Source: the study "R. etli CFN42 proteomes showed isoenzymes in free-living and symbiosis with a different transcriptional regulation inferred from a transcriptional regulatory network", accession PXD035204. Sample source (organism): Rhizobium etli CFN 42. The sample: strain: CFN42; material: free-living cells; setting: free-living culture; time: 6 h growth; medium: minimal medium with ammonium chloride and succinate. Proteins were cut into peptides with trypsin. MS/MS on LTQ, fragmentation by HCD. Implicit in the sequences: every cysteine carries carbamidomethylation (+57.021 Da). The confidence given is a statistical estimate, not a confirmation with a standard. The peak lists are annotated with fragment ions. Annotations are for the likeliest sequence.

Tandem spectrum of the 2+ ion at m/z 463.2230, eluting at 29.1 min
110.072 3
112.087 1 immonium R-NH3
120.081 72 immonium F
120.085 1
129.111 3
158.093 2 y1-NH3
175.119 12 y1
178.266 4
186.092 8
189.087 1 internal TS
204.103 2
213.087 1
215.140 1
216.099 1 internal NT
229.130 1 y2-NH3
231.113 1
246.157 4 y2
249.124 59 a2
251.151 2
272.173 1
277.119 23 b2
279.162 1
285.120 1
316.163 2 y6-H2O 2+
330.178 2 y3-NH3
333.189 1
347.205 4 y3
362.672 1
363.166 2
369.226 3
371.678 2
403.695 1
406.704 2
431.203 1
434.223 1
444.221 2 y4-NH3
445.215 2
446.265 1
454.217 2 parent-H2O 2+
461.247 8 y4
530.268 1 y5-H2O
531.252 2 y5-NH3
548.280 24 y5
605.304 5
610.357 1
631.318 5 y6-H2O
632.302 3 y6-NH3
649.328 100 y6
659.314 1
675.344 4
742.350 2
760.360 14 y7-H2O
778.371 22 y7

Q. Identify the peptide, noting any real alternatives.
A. FETSNTAR
Confidence: 99%

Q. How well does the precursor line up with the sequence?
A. The theoretical value, m/z 463.2223, yields a relative error of +1.4 ppm.